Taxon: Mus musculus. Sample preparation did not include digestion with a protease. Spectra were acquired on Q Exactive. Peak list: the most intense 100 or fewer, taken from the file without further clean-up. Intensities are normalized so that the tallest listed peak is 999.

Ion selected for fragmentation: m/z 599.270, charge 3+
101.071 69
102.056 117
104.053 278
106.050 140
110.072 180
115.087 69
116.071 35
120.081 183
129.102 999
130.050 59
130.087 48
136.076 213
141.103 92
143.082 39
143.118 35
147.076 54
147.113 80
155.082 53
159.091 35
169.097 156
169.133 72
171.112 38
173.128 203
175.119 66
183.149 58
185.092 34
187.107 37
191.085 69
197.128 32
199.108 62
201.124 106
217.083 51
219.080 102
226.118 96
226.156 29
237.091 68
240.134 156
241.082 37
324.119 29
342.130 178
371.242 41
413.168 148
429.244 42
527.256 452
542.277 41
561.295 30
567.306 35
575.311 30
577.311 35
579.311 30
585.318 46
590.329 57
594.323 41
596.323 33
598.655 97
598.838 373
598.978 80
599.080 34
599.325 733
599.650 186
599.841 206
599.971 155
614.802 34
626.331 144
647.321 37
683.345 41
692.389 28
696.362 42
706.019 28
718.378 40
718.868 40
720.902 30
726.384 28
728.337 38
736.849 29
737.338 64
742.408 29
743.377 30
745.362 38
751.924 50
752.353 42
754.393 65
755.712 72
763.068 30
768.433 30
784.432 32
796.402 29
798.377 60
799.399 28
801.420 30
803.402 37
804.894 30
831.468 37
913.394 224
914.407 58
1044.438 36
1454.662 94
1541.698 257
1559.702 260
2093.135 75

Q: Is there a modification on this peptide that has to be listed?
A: Nope.

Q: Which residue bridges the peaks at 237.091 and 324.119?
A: Delta = 87.028; match: serine (S) (residue mass 87.032).

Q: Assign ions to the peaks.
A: 104.053: M immonium, 106.050: y1, 219.080: y2-H2O, 237.091: y2, 324.119: y3, 429.244: int. SNKV, 527.256: b5, 626.331: b6, 647.321: y6-H2O, 683.345: b7, 728.337: b14-NH3^2, 736.849: b14^2, 752.353: y7, 798.377: b8, 913.394: b9, 1044.438: b10, 1454.662: b14-H2O, 1541.698: b15-H2O, 1559.702: b15

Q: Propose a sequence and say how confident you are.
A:
* RAPSDVGDDMSNKVSMS | confident, 99%

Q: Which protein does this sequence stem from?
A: Syndecan-4 (Sdc4, O35988), residues 116 to 132.

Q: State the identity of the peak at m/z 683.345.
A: The m/z 683.345 peak is b7, meaning the first 7 residues (RAPSDVG), charge 1+.

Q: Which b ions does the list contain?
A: b5, b6, b7, b8, b9, b10, b14 and b15.

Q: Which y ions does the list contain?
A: y1, y2, y3 and y7.